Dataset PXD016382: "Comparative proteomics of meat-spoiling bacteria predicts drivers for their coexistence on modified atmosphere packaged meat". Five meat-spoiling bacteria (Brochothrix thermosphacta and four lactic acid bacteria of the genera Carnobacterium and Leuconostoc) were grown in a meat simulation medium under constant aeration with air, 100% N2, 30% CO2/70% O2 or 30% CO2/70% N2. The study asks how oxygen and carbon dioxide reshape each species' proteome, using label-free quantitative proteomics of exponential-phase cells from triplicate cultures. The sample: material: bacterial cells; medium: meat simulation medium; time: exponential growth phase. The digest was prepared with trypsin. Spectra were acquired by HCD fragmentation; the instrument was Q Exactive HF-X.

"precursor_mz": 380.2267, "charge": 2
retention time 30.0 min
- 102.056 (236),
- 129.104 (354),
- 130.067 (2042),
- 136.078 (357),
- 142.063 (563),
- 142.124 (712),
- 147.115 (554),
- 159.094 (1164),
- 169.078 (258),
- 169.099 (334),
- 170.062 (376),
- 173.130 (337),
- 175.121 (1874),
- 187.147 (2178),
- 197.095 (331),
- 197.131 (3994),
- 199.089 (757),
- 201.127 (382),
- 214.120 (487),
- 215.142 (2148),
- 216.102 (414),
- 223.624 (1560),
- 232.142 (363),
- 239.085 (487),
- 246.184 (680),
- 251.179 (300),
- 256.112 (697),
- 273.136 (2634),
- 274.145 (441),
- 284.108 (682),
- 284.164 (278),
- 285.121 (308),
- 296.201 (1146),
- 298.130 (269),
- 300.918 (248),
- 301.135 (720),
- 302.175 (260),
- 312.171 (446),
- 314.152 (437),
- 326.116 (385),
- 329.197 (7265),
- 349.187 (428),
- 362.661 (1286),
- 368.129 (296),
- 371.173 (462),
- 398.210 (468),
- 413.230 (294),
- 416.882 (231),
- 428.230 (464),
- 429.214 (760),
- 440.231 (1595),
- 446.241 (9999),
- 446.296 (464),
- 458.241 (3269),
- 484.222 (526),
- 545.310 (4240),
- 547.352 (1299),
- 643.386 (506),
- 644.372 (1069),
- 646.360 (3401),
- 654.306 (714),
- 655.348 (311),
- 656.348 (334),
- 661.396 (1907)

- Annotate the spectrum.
  175.121 -> y1 +R, 349.187 -> y3 +SS, 446.241 -> y4 +P, 223.624 -> y4(2+), 545.310 -> y5 +V, 646.360 -> y6 +T, 215.142 -> b2 +IT, 428.230 -> y4-H2O, 429.214 -> y4-NH3, 197.131 -> b2-H2O, 296.201 -> b3-H2O, 187.147 -> a2, 173.130 -> internal-TV-CO, 201.127 -> internal-TV, 284.164 -> internal-VPS

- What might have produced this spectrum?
  1. ITVPSSR - 99%

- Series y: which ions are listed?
  y1, y3, y4, y5 and y6.

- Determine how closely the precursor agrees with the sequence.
  Computed m/z 380.2216, giving +13.4 ppm error.

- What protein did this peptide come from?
  DUF177 domain-containing protein (KII88_01650, A0AB35FXV4, Leuconostoc gelidum), residues 66 to 72 (other genes whose proteins hold it: 1).